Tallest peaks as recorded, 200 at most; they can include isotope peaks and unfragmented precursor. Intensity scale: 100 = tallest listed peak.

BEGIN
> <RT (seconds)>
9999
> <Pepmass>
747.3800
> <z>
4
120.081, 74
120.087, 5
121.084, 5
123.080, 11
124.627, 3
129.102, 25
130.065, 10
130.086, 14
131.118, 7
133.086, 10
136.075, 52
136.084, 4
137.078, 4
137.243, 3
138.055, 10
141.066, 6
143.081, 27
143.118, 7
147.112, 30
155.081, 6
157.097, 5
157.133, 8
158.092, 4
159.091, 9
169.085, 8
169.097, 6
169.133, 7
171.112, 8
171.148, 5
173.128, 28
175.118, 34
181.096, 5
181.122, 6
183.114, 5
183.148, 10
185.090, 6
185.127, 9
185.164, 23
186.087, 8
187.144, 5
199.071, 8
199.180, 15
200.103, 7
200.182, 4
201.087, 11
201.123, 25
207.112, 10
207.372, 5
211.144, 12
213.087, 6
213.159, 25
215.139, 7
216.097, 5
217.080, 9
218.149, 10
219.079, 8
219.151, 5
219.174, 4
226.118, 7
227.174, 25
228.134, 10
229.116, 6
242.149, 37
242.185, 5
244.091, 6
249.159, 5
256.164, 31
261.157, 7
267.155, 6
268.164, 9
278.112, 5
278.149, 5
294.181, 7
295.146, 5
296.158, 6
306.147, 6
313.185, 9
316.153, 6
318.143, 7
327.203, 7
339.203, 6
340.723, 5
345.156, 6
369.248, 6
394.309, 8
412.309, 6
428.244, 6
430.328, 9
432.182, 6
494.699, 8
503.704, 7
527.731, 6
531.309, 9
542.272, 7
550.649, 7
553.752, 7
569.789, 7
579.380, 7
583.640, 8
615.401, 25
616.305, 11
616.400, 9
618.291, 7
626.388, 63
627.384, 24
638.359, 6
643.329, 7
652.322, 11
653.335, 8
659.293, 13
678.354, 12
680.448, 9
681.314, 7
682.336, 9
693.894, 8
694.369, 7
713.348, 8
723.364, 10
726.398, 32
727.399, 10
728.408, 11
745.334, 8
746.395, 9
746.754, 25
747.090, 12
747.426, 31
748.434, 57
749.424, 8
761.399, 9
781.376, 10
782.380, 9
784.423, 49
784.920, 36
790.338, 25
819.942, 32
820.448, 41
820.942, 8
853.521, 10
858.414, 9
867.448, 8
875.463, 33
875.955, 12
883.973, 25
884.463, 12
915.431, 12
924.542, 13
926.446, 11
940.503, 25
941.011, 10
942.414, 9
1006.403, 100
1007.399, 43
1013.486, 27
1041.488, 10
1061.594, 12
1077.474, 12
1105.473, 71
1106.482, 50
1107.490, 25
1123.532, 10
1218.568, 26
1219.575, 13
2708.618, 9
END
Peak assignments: imm. F (120.081); imm. F+i (121.084); y1-H2O (129.102); y1-NH3 (130.086); imm. Y (136.075); imm. Y+i (137.078); y1 (147.112); y2-NH3 (201.123); y2 (218.149); y5-H2O(2+) (256.164); int PPT-H2O (278.149); int PPT (296.158); int IQA (313.185); y10(2+) (531.309); y6 (626.388); y13-H2O(2+) (693.894); y13-NH3(2+) (694.369); y14(2+) (784.423); y14(2+)+i (784.920); y15(2+) (819.942); y15(2+)+i (820.448); y8 (853.521); y16-NH3(2+) (875.463); y16(2+) (883.973); y9 (924.542); y17(2+) (940.503); y17(2+)+i (941.011); y10 (1061.594)
Possible peptides:
  Q[+0.9840]RPMFMSEVIQAYETLHANLPPTLAK [60%]
  QRPMFMSEVIQ[+0.9840]AYETLHANLPPTLAK [15%]
  QRPMFMSEVIQAYETLHANLPPTLAK isolated at M+1 [10%]
Protein match: Symplekin (SYMPK, Q92797)
Location: 266-291
Species: Homo sapiens
Observed mass: 2985.491 Da

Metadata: The sample was obtained from Homo sapiens. Sample details: run type: fraction series; strain: HEK293; material: cells; dose: 1 mg peptide; fraction: 03. The proteins were cleaved with trypsin. Fragmented by HCD.